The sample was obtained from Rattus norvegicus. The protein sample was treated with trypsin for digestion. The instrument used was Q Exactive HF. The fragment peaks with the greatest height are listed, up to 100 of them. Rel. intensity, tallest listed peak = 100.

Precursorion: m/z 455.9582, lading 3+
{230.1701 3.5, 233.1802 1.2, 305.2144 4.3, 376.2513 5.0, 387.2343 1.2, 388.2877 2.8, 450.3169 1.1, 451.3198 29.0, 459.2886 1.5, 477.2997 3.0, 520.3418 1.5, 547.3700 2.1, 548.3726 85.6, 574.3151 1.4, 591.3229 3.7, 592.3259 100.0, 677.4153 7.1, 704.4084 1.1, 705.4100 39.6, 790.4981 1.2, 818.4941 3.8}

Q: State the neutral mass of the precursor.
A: By the relation M = (m/z − 1.00728) × 3, M is 1364.853 Da.

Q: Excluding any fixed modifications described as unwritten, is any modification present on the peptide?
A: Yes, report a TMTpro tag on the N-terminus and a TMTpro tag on K7.

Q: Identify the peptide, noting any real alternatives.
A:
1. (+304.21)-ATDILPK(+304.21), probability 99%

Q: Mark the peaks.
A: 592.33 b3, 548.37 y2, 705.41 b4, 451.32 y1, 677.42 a4, 376.25 b1, 305.21 whole tag, 818.49 b5, 477.30 b2, 459.29 b2-H2O, 574.32 b3-H2O, 790.50 a5

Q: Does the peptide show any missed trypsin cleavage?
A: No.

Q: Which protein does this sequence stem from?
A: Heat shock protein 75 kDa, mitochondrial (Trap1, Q5XHZ0), residues 378 to 384.

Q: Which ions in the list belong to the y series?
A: y1 and y2.

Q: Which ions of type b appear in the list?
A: b1, b2, b3, b4 and b5.